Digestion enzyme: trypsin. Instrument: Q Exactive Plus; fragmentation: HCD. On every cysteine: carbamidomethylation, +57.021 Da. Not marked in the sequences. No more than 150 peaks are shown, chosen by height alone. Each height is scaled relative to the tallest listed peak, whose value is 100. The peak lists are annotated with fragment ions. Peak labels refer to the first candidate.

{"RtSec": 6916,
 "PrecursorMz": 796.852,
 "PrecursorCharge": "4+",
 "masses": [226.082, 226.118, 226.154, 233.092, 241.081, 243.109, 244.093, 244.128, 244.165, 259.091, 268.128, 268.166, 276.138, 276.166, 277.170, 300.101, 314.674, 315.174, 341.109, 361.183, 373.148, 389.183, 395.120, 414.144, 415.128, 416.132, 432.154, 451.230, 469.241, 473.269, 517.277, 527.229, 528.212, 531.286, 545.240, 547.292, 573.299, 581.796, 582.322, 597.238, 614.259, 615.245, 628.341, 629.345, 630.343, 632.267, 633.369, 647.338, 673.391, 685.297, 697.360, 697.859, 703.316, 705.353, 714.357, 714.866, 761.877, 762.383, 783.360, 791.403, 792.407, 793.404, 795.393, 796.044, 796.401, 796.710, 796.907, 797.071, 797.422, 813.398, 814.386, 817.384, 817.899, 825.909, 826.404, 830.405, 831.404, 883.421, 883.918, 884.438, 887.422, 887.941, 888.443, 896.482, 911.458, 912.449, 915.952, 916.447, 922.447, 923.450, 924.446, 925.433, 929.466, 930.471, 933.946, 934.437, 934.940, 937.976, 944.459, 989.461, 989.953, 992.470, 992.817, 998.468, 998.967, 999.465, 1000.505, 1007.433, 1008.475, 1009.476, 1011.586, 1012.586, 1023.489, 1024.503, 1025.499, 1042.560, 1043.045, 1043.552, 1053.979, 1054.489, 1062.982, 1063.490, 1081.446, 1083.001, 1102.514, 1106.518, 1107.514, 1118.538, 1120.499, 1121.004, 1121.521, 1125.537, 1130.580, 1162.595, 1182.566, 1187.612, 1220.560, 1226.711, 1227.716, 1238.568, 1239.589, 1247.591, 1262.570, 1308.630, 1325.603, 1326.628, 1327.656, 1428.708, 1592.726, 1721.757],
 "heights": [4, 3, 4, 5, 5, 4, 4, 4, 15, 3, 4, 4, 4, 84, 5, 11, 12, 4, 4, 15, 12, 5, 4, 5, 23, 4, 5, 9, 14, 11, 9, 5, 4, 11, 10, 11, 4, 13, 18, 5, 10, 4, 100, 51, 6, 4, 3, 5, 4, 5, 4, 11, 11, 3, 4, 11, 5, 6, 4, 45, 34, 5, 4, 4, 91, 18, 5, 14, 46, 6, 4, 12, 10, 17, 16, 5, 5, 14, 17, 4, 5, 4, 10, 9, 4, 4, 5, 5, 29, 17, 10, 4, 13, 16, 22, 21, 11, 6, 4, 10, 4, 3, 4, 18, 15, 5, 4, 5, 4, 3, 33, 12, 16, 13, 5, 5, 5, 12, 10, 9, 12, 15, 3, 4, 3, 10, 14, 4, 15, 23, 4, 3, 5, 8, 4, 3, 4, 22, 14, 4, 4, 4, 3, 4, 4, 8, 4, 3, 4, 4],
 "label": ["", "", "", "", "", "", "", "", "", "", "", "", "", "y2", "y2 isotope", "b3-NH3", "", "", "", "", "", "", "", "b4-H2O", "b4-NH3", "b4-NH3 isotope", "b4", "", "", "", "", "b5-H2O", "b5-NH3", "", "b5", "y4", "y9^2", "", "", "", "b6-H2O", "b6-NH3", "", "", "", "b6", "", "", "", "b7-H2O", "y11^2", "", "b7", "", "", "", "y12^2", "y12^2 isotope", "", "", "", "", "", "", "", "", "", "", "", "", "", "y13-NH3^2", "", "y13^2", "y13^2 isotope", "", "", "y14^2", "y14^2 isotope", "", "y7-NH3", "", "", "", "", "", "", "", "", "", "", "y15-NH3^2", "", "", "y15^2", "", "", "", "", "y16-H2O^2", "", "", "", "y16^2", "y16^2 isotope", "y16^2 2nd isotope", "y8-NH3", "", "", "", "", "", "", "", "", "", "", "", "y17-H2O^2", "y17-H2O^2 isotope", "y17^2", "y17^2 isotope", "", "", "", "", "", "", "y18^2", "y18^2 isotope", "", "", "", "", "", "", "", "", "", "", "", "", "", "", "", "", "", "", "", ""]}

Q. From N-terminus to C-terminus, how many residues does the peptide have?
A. The peptide is 27 residues long.

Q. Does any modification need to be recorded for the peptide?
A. No modification to report.

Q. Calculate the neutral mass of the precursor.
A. With 1.00728 as the proton mass, (m/z − 1.00728) × 4 = 3183.379 Da.

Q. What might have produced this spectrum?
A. QGMDLSANQDEETDQETFQLEIDRDTR [very strong, 99%]

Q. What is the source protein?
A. Fascin (Fscn1, Q61553), residues 277 to 303.

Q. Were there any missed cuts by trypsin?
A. Missed sites: 1, after R24.